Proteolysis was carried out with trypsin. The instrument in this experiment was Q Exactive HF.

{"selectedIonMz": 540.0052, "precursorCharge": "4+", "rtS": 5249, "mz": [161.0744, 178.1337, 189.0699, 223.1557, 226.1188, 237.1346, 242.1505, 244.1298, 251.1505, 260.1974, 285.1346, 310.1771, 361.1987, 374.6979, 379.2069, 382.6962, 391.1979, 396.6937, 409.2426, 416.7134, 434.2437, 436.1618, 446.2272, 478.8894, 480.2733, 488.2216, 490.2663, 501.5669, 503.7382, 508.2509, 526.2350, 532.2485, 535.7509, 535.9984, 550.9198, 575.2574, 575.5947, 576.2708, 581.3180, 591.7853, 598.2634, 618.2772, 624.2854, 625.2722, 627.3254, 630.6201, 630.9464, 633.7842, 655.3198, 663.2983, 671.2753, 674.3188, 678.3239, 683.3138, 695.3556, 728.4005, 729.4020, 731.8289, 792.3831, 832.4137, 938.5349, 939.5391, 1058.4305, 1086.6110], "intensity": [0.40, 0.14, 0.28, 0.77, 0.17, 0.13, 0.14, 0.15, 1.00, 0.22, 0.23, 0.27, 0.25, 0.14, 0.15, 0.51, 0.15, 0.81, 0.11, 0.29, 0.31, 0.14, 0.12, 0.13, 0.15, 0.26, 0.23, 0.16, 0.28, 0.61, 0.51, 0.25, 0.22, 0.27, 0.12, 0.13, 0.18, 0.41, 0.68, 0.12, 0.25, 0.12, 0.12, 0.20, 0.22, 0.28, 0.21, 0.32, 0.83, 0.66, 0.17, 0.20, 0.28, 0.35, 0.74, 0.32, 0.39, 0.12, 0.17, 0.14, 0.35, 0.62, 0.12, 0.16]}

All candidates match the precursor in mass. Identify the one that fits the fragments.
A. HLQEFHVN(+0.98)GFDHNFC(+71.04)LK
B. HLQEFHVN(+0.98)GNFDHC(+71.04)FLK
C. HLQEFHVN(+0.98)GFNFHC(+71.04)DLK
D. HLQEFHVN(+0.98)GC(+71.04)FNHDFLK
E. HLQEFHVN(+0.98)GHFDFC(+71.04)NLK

The answer is A.

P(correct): 99%
Assignments: y2 = 260.1974, y3 = 434.2437, y4 = 581.3180, y5 = 695.3556, y6 = 832.4137, y6++ = 416.7134, y9++ = 576.2708, y10++ = 633.7842, y11++ = 683.3138, y12+++ = 501.5669, b2 = 251.1505, b3 = 379.2069, b4 = 508.2509, b5 = 655.3198, b6 = 792.3831, b6++ = 396.6937, b7++ = 446.2272, b8++ = 503.7382, b9++ = 532.2485, b11++ = 663.2983, b12++ = 731.8289, b12+++ = 488.2216, b13+++ = 526.2350, b14+++ = 575.2574, y5-NH3 = 678.3239, y10-NH3++ = 625.2722, y11-H2O++ = 674.3188, b3-H2O = 361.1987, a2 = 223.1557, a5 = 627.3254, p-NH3++++ = 535.7509, int. HV = 237.1346, int. LQ = 242.1505, int. FH = 285.1346, int. NFC(+71.04) = 436.1618, p-NH3++++ M+1 = 535.9984, b14+++ M+1 = 575.5947